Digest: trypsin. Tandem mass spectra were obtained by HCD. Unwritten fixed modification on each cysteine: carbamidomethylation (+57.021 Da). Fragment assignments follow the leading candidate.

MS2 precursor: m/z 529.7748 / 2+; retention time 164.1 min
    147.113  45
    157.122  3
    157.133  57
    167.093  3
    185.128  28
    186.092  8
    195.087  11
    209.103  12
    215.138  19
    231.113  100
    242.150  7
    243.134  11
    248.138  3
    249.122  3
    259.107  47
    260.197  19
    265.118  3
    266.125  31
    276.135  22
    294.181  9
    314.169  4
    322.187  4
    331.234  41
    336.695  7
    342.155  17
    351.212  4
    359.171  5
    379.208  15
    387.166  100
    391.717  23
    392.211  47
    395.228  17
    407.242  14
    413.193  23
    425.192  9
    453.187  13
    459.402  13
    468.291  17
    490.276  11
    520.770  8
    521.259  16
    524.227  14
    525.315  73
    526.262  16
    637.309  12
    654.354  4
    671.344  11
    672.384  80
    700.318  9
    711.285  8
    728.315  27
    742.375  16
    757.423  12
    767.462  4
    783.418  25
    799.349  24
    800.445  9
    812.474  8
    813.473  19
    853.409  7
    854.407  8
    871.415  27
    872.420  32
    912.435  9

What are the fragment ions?
147.113 = y1 | 260.197 = y2 | 331.234 = y3 | 468.291 = y4 | 525.315 = y5 | 672.384 = y6 | 336.695 = y6^2 | 800.445 = y7 | 259.107 = b2 | 387.166 = b3 | 728.315 = b6 | 799.349 = b7 | 912.435 = b8 | 783.418 = y7-NH3 | 392.211 = y7-NH3^2 | 711.285 = b6-NH3 | 231.113 = a2 | 359.171 = a3 | 700.318 = a6 | 520.770 = parent-H2O^2 | 521.259 = parent-NH3^2 | 157.133 = internal AL-CO | 167.093 = internal GH-CO | 185.128 = internal AL | 195.087 = internal GH | 209.103 = internal HA | 248.138 = internal FQ-CO | 266.125 = internal GHA | 276.135 = internal FQ | 322.187 = internal HAL | 342.155 = internal FGH | 379.208 = internal GHAL | 413.193 = internal FGHA

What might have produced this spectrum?
(pyro)-QFQFGHALK [99%]

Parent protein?
Alkyldihydroxyacetonephosphate synthase, peroxisomal (AGPS, O00116), residues 425 to 433.

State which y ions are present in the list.
y1, y2, y3, y4, y5, y6 and y7.

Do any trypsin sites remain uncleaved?
No site was missed.

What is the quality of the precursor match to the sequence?
The m/z calculates to 529.7745, so the error is +0.5 ppm.